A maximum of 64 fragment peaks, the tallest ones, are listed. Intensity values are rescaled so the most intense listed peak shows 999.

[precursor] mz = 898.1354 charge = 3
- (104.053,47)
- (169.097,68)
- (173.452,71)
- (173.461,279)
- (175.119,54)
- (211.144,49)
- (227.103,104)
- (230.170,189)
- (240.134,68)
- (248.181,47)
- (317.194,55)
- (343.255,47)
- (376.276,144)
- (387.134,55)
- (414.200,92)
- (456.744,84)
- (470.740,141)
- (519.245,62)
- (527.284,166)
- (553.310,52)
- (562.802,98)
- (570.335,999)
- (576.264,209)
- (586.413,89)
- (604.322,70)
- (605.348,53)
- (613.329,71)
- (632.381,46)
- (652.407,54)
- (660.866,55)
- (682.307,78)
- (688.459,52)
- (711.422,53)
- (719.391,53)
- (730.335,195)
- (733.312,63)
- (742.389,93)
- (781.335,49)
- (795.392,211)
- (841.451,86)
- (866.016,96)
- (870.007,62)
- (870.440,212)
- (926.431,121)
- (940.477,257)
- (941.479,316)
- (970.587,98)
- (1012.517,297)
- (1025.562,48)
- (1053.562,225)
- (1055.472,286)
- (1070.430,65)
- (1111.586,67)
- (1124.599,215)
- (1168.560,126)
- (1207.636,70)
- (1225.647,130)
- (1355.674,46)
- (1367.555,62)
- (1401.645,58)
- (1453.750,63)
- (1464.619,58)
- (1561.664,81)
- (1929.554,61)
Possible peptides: {"[+229.1629]-EGC[+57.0215]PGPLLATLDQVAAGAGDPGVAAR": "99%"}
Chemical formula: C112[13C]4H191N32[15N]O38S
Calculated monoisotopic mass: 2691.3853 Da
Mass error: -0.3 ppm
Bonds covered: 15 of 25
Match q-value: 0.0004
Source protein: L-fucose kinase (FCSK, Q8N0W3)
Location: 580-605
Taxon: Homo sapiens
Identified fragments: 175.119 = y1; 211.144 = PL internal; 230.170 = whole tag; 317.194 = y3; 414.200 = DQVA internal; 553.310 = y6-NH3; 570.335 = y6; 576.264 = b3; 730.335 = b5; 742.389 = y8; 870.440 = y10; 940.477 = b7; 941.479 = y11; 1012.517 = y12; 1025.562 = a8; 1053.562 = b8; 1111.586 = y13; 1124.599 = b9; 1207.636 = b10-H2O; 1225.647 = b10; 1453.750 = b12

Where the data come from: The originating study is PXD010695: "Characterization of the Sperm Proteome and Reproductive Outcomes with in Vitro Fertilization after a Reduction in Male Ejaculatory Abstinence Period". Taxon: Homo sapiens. The sample: material: sperm from semen; clinical group: normal. Protease: trypsin. Instrument used: Orbitrap Fusion. Fragmentation used: HCD.